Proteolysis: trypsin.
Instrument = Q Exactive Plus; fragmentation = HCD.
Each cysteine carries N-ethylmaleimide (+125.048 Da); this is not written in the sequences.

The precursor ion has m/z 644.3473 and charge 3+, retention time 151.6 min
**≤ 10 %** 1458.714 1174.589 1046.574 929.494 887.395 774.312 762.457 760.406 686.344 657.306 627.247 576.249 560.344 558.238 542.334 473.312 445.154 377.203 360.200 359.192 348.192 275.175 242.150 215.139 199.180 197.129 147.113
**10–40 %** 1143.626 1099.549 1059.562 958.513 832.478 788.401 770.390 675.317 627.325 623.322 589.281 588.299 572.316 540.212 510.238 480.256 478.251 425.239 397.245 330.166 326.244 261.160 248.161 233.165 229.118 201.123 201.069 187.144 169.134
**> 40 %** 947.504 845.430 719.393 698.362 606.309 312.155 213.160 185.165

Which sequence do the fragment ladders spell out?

The precursor sits at m/z 644.3473 with charge 3+, so the neutral mass is 1930.020 Da.

y ladder, starting at 19.018 for water plus a proton, read from the C-terminus:
y1 147.113: +128.095 = K
y2 248.161: +101.048 = T
y3 377.203: +129.042 = E
y4 478.251: +101.048 = T
y5 606.309: +128.058 = Q
y6 719.393: +113.084 = L/I
y7 832.478: +113.085 = L/I
y8 947.504: +115.026 = D
y9 1046.574: +99.070 = V
y10 1143.626: +97.052 = P
y12 1458.714: +315.088 = a gap that fits C(+125.05) + S (order open)
Going from the last y ion to the whole peptide (MH+): 472.31 = unidentified residues

b ladder as read from the N-terminus, with a proton (1.007) as the base:
b2 213.160: +212.153 = a gap that fits L/I + V (order open)
b3 326.244: +113.084 = L/I
b4 473.312: +147.068 = F
b5 560.344: +87.032 = S
b6 788.401: +228.057 = C(+125.05)
b? 1099.549: +311.148 = unidentified residues

Combined: [212.153]LFSCPVDLLQTETK. These steps give only the mass of each gap. L stands for leucine or isoleucine, which have the same mass.

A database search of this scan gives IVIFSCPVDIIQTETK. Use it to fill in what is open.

212.153: IV, 212.152 by calculation
Calculated mass 1930.012 Da; observed 1930.020 Da.

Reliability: 99%
Annotation: y1 147.11; y2 248.16; y3 377.20; y4 478.25; y5 606.31; y6 719.39; y6++ 360.20; y7 832.48; y8 947.50; y9 1046.57; y10 1143.63; y10++ 572.32; y11++ 686.34; y12 1458.71; b2 213.16; b3 326.24; b4 473.31; b5 560.34; b6 788.40; b9 1099.55; y3-H2O 359.19; y5-H2O 588.30; y5-NH3 589.28; y8-H2O 929.49; b5-H2O 542.33; b6-H2O 770.39; a2 185.17; a6 760.41; int. PV-CO 169.13; int. PV 197.13; int. DI-CO 201.12; int. DI 229.12; int. IF-CO 233.17; int. IQ 242.15; int. IF 261.16; int. PVD 312.16; int. IFS 348.19; int. PVDI 425.24; int. CPVD 540.21; int. IFSC 576.25